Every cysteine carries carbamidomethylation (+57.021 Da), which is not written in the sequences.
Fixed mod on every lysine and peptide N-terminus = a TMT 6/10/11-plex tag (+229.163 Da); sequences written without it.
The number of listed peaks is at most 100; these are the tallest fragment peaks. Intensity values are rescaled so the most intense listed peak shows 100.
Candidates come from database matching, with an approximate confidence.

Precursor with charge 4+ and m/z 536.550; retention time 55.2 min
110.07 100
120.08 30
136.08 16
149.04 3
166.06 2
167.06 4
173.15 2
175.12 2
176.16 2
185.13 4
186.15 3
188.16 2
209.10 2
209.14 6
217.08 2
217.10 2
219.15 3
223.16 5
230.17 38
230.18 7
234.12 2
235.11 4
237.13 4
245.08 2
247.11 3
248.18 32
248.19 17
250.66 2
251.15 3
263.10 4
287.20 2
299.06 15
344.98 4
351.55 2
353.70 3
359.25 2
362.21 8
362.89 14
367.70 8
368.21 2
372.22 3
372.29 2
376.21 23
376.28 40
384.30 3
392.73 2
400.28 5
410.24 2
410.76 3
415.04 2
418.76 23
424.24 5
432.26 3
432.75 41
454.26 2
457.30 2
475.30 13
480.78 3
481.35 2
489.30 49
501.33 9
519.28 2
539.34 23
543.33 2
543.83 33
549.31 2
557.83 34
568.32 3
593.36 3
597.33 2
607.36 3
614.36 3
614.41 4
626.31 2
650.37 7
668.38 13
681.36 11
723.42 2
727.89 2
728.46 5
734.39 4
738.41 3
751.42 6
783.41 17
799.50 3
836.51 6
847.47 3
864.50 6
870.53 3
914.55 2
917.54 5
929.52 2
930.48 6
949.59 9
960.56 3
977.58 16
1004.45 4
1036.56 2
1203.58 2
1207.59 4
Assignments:
376.28	y(1)
539.34	y(2)
668.38	y(3)
783.41	y(4)
930.48	y(5)
250.66	b(2)²⁺
614.36	b(3)
751.42	b(4)
376.21	b(4)²⁺
864.50	b(5)
432.75	b(5)²⁺
977.58	b(6)
489.30	b(6)²⁺
557.83	b(7)²⁺
372.22	b(7)³⁺
607.36	b(8)²⁺
454.26	b(9)³⁺
738.41	b(10)²⁺
359.25	y(1)-NH3
650.37	y(3)-H2O
597.33	b(3)-NH3
734.39	b(4)-NH3
367.70	b(4)-NH3²⁺
847.47	b(5)-NH3
424.24	b(5)-NH3²⁺
960.56	b(6)-NH3
480.78	b(6)-NH3²⁺
549.31	b(7)-NH3²⁺
723.42	a(4)
836.51	a(5)
949.59	a(6)
209.14	internal HV-CO
217.08	internal DE-CO
223.16	internal HL-CO
235.11	internal FD-CO
237.13	internal HV
245.08	internal DE
251.15	internal HL
263.10	internal FD
110.07	H immonium
120.08	F immonium
136.08	Y immonium
230.17	whole tag
Candidate sequences:
1. NRNHLLHVFDEYK, 0.99
Monoisotopic mass: 2142.1740 Da
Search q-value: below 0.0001
Protein: Annexin A4 (ANXA4, P09525)
Location: 201-213
Protein's organism: Homo sapiens

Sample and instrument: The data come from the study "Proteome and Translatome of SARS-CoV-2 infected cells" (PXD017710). The sample was obtained from Homo sapiens. Proteins were cut into peptides with trypsin. Note that the data were acquired on Q Exactive HF with HCD fragmentation.